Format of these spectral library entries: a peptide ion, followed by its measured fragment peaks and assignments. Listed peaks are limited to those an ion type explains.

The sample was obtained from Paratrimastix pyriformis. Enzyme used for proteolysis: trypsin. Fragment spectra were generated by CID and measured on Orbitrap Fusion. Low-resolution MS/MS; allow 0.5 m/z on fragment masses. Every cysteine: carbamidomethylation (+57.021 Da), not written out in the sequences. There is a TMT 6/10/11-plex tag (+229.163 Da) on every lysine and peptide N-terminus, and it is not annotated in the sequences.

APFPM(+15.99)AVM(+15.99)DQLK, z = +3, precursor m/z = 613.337
1049.5 : 2 "y7",
959.5 : 8 "b7",
880.5 : 4 "y5 M+1",
879.5 : 14 "y5",
860.5 : 8 "b6",
789.4 : 3 "b5",
732.3 : 100 "y4",
675.2 : 8 "b10++",
554.0 : 28 "b8++",
546.3 : 5 "b3 M+1",
545.2 : 20 "b3",
525.5 : 3 "y7++",
489.6 : 28 "y2 or y6++",
480.5 : 24 "b7++",
431.1 : 31 "b6++",
395.4 : 9 "b5++",
377.4 : 8 "y1 M+1",
376.4 : 55 "y1",
301.2 : 2 "b1"
Confidence: secure, 99%